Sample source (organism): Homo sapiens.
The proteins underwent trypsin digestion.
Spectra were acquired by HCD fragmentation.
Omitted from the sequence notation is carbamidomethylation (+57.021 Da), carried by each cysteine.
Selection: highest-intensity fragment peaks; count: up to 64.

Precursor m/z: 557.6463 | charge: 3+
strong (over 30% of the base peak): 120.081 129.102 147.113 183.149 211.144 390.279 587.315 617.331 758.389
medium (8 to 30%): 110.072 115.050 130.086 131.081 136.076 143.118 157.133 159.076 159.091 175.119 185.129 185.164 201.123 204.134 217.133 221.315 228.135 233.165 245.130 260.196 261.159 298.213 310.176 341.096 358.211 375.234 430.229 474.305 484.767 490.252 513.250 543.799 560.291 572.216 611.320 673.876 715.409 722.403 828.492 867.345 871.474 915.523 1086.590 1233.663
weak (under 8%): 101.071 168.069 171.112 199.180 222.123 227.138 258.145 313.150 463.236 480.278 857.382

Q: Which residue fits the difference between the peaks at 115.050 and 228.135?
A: The spacing comes out at 113.085. That corresponds to leucine or isoleucine (L/I), residue mass 113.084.

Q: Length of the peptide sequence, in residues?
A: The peptide has 15 residues.

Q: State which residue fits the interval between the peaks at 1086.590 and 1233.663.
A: The difference is 147.073, which corresponds to phenylalanine (F), residue mass 147.068.

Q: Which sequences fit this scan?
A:
1. [Carbamyl]-AIPLFGNSLKPDSLR, probability 99%

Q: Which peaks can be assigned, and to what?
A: {"b1": 115.050, "imm F": 120.081, "y1": 175.119, "b2": 228.135, "y6++": 358.211, "y3": 375.234, "y10++": 543.799, "y5": 587.315, "y11++": 617.331, "y12++": 673.876, "y6": 715.409, "y13++": 722.403, "y7": 828.492, "y8": 915.523, "y10": 1086.590, "y11": 1233.663}
Probable second peptide in the scan: FPLFMAVYK, 2+, precursor 558.30. Ions: y1 147.113, b2 245.130, y2 310.176, y4 480.278, y5 611.320, y6 758.389, y7 871.474